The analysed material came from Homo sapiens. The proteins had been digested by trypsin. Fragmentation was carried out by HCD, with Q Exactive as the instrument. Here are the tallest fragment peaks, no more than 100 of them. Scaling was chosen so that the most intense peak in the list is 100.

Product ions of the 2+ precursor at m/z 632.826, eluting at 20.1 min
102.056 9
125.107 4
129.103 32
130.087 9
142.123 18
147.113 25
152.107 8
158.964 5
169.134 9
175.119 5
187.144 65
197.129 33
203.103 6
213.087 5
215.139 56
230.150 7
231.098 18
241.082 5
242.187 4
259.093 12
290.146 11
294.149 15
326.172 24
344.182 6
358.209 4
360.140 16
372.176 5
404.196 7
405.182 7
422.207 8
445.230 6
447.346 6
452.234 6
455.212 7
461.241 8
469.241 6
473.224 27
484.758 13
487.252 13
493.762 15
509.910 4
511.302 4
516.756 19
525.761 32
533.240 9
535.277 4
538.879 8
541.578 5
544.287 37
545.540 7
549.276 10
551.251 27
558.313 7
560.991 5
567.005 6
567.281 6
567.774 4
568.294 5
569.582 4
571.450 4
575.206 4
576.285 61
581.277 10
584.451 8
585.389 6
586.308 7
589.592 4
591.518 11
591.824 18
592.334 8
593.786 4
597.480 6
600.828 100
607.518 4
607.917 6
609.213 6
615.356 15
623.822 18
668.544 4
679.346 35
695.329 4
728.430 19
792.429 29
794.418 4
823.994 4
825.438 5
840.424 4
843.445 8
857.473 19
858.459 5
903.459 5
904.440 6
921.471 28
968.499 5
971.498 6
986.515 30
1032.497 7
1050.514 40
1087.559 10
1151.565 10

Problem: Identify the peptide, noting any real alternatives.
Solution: LTEELKEQM[Oxidation]K
Conf.: 0.99

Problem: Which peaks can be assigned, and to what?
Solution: 600.828 precursor-CH4SO 2+ | 187.144 a2 | 576.285 y9 2+ | 215.139 b2 | 1050.514 y8 | 544.287 y9-CH4SO 2+ | 679.346 y5 | 197.129 b2-H2O | 525.761 y8 2+ | 129.103 y1-H2O | 986.515 y8-CH4SO | 792.429 y6 | 921.471 y7 | 473.224 b4 | 551.251 y4 | 147.113 y1 | 326.172 b3-H2O | 857.473 y7-CH4SO | 516.756 y8-H2O 2+ | 728.430 y6-CH4SO | 231.098 int(TE) | 623.822 precursor-H2O 2+ | 360.140 int(TEE) | 493.762 y8-CH4SO 2+ | 294.149 y2 | 487.252 y4-CH4SO | 259.093 int(EE) | 1151.565 y9 | 1087.559 y9-CH4SO | 102.056 imm(E) | 533.240 y4-H2O | 130.087 y1-NH3 | 843.445 b7 | 461.241 y7 2+ | 422.207 y3 | 558.313 a5 | 455.212 b4-H2O | 1032.497 y8-H2O | 405.182 y3-NH3 | 404.196 y3-H2O | 230.150 y2-CH4SO | 586.308 b5 | 971.498 b8 | 344.182 b3 | 203.103 int(TE-CO) | 567.281 y9-H2O 2+ | 452.234 y7-H2O 2+ | 904.440 y7-NH3 | 445.230 a4 | 213.087 int(TE-H2O) | 825.438 b7-H2O | 372.176 int(EEL) | 241.082 int(EE-H2O) | 903.459 y7-H2O | 568.294 b5-H2O | 358.209 y3-CH4SO | 242.187 int(LK) | 567.774 y9-NH3 2+

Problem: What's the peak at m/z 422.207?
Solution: The annotation at m/z 422.207 is y3, which stands for the last 3 residues (QMK), charge 1+.